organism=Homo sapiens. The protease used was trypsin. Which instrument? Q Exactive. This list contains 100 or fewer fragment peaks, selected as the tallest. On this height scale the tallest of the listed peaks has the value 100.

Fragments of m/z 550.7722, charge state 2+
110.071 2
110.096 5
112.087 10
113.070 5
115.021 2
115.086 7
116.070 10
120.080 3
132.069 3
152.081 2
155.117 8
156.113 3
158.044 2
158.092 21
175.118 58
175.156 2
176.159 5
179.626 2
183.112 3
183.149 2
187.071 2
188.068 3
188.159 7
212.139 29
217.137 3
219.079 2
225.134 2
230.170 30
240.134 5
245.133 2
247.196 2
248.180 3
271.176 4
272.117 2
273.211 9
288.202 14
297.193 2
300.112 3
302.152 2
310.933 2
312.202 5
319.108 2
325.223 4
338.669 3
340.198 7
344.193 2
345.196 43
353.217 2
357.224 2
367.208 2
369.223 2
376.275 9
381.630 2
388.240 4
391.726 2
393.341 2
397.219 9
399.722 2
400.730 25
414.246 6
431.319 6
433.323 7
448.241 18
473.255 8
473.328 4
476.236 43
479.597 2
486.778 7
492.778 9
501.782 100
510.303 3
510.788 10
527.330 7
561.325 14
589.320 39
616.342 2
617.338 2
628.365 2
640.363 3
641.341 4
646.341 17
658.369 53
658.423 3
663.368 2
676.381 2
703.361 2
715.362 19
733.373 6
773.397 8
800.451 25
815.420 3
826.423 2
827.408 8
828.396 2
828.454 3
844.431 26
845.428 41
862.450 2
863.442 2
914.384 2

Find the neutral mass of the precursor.
By the relation M = (m/z − 1.00728) × 2, M is 1099.530 Da.

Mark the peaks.
175.12 y1 +R, 288.20 y2 +L, 345.20 b1 +(+229.16)-D, 476.24 b2 +M, 589.32 b3 +L, 646.34 b4 +G, 158.09 y1-17, 271.18 y2-17, 357.22 y3-98, 414.25 y4-98, 527.33 y5-98, 658.37 y6-98, 715.36 b5-98, 448.24 a2, 561.33 a3, 501.78 precursor-98^2, 217.14 internal ML-28, 245.13 internal ML, 302.15 internal MLG, 112.09 imm. R-17, 230.17 whole tag

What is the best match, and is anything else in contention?
(+229.16)-DMLGS(+79.97)LR
Posterior probability: 0.99
Other candidates: none found

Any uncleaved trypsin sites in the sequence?
No missed sites.